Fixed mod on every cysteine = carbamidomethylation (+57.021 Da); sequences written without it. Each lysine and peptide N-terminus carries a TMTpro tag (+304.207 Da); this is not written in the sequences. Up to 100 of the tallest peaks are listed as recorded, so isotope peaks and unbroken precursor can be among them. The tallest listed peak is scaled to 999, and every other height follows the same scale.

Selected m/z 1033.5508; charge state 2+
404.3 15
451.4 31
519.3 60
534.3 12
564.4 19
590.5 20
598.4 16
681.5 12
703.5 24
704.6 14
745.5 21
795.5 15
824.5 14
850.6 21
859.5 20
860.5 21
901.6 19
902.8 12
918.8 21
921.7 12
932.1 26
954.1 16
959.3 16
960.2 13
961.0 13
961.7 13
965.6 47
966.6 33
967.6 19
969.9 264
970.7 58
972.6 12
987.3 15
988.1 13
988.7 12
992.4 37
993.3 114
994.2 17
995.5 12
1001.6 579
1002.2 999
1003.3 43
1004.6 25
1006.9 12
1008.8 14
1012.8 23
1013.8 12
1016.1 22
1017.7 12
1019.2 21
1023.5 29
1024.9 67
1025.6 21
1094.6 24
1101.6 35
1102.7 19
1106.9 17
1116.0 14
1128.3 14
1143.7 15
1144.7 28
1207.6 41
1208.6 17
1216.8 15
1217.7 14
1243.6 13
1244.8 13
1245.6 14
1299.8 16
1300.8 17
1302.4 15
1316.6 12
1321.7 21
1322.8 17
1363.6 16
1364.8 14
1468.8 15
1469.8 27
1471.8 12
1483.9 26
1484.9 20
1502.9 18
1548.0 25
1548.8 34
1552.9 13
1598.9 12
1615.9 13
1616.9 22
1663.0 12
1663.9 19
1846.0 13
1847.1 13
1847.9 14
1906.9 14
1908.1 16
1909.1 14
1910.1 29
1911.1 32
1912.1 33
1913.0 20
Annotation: 451.4: y1 +K | 745.5: y3 +FM(ox) | 859.5: y4 +N | 1101.6: y6 +EI | 1548.0: y10 | 519.3: b2 +VD | 590.5: b3 +A | 703.5: b4 +L | 850.6: b5 +M(ox) | 965.6: b6 +D | 1094.6: b7 +E | 1207.6: b8 +I | 1321.7: b9 +N | 704.6: b4 13C | 966.6: b6 13C | 1102.7: y6 13C | 1208.6: b8 13C | 1322.8: b9 13C
Matches:
* VDALM(ox)DEINFM(ox)K | 90%
Modified residues: oxidation on M5 and oxidation on M11
Molecular formula: C78[13C]14H150N16[15N]4O28S2
Monoisotopic mass: 2065.0721 Da
Explained intensity: 12%
Bonds covered: 9 of 11
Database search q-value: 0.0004
Protein match: Keratin, type II cytoskeletal 5 (KRT5, P13647)
Residues: 293-304
Species: Homo sapiens
Measured neutral mass: 2065.087 Da

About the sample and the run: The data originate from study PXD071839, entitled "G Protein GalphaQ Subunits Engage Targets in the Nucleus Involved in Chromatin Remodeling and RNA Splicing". Sample: Homo sapiens. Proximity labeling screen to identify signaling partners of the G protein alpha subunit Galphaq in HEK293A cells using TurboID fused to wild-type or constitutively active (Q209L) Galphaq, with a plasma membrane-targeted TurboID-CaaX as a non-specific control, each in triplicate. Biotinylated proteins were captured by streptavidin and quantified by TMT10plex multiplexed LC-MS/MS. Sample conditions: strain: HEK293A; material: cells; extract: streptavidin pulldown of biotinylated proteins; multiplexed conditions: Galphaq(Q209L)-TurboID, Galphaq(wild type)-TurboID, TurboID-CaaX control. Protease for the digest: trypsin. Instrument and fragmentation method: Orbitrap Fusion, CID. MS2 resolution: low (0.5 m/z tolerance).